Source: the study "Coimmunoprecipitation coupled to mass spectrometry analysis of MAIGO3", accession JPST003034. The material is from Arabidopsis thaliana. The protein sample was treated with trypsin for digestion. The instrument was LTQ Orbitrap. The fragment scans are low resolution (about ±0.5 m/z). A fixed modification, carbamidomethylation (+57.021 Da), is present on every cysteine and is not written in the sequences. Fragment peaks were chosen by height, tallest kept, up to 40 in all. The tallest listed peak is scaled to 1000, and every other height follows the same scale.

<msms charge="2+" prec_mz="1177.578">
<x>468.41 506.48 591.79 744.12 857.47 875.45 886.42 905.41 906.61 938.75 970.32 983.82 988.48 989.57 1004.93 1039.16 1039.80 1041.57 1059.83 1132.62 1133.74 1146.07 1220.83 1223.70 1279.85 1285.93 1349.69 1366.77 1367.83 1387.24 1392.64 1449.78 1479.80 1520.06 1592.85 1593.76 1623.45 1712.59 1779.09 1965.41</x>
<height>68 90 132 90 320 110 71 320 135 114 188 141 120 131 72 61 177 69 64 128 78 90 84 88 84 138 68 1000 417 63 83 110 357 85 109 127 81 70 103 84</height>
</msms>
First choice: EM(ox)LGEGELISFQVSNLSDELK (confidence 0.99)
Modified residues: oxidation on M2
Elemental formula: C101H164N24O38S
Theoretical neutral mass: 2353.1359 Da
Intensity explained: 61%
Bonds covered: 8 of 20
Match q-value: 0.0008
Order not fixed by the main ion series: E1-M2, L3-E5, G6-E7, Q12-V13, S14-K21
Peak annotations: b8-H2O = 857.47 | b8 = 875.45 | y8 = 905.41 | b9 = 988.48 | y19 2+ = 1039.80 | y10 = 1132.62 | y10 isotope = 1133.74 | y11 = 1279.85 | y12-NH3 = 1349.69 | y12 = 1366.77 | y12 isotope = 1367.83 | b13 = 1449.78 | y13 = 1479.80 | y14 = 1592.85 | y14 isotope = 1593.76 | y16 = 1779.09